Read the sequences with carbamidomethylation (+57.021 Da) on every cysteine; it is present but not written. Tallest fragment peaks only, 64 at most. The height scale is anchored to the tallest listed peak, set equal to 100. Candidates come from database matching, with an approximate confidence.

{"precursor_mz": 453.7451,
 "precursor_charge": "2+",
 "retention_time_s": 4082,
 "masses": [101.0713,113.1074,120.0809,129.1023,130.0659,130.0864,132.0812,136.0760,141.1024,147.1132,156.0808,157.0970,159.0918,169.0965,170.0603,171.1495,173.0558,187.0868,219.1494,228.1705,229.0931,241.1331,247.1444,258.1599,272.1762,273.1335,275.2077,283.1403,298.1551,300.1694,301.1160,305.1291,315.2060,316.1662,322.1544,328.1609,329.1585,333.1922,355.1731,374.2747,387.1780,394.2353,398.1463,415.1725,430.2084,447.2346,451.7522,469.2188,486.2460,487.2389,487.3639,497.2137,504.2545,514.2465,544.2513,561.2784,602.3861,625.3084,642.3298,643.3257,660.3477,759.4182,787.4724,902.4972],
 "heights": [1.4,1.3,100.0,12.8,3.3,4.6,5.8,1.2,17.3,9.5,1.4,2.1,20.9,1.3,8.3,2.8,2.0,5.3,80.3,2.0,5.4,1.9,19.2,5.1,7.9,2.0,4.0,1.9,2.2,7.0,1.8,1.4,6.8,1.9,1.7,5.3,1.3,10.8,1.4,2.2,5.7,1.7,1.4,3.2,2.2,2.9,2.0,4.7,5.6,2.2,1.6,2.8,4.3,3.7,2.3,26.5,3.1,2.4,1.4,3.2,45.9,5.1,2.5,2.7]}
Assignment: FVVGGNWK [99%]
Mods: none
Chemical formula: C44H63N11O10
Intensity explained: 73%
Protein match: Triosephosphate isomerase (Tpi, P82204)
Protein positions: 5-12
Protein's organism: Bombyx mori
Residues whose order the peaks leave open: none
Labelled peaks: 120.0809 imm. F | 129.1023 y1-H2O | 130.0864 y1-NH3 | 147.1132 y1 | 157.0970 int VG | 159.0918 imm. W | 219.1494 a2 | 229.0931 int GGN | 247.1444 b2 | 316.1662 y2-NH3 | 328.1609 int VGGN | 333.1922 y2 | 415.1725 int GGNW | 430.2084 y3-NH3 | 447.2346 y3 | 486.2460 y4-H2O | 504.2545 y4 | 544.2513 y5-NH3 | 561.2784 y5 | 643.3257 y6-NH3 | 660.3477 y6 | 759.4182 y7

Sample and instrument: In terms of species, the sample is from Bombyx mori. Sample details: material: whole animal; time: egg, freshly laid (white); stage: egg. Digest: trypsin. MS/MS on Orbitrap Exploris 480, fragmentation by HCD.